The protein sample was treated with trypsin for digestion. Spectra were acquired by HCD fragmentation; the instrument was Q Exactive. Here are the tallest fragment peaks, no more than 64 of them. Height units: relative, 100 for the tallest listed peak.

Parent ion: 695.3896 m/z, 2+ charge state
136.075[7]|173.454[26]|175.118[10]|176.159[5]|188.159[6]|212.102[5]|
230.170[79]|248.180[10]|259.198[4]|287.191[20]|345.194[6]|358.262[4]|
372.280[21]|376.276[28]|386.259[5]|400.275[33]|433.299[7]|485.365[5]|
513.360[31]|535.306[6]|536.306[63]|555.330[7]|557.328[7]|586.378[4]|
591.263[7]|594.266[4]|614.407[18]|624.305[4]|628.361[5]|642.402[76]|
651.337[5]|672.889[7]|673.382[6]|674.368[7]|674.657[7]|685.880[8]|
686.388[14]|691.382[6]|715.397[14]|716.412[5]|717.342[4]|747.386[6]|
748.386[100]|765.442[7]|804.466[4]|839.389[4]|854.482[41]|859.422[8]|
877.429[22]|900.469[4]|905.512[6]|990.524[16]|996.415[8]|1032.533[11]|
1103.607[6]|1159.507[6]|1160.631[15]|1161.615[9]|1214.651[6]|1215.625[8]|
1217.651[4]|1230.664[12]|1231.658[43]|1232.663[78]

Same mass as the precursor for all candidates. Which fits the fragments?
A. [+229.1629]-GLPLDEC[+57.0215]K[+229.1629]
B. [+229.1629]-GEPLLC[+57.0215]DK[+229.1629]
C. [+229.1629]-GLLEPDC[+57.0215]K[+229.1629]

The peptide is [+229.1629]-GLLEPDC[+57.0215]K[+229.1629] (C).

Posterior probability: 0.90
Peak identities: 230.170 -> whole tag | 259.198 -> a1 | 287.191 -> b1 | 358.262 -> y1-H2O | 372.280 -> a2 | 376.276 -> y1 | 400.275 -> b2 | 485.365 -> a3 | 513.360 -> b3 | 536.306 -> y2 | 614.407 -> a4 | 642.402 -> b4 | 651.337 -> y3 | 686.388 -> precursor-H2O²⁺ | 748.386 -> y4 | 854.482 -> b6 | 859.422 -> y5-H2O | 877.429 -> y5 | 1103.607 -> y7
Probable co-eluting peptide: [+229.1629]-GVVTLEEGK[+229.1629] (2+, m/z 695.42): 386.259 -> b2 | 433.299 -> y2 | 586.378 -> b4 | 691.382 -> y4 | 804.466 -> y5 | 905.512 -> y6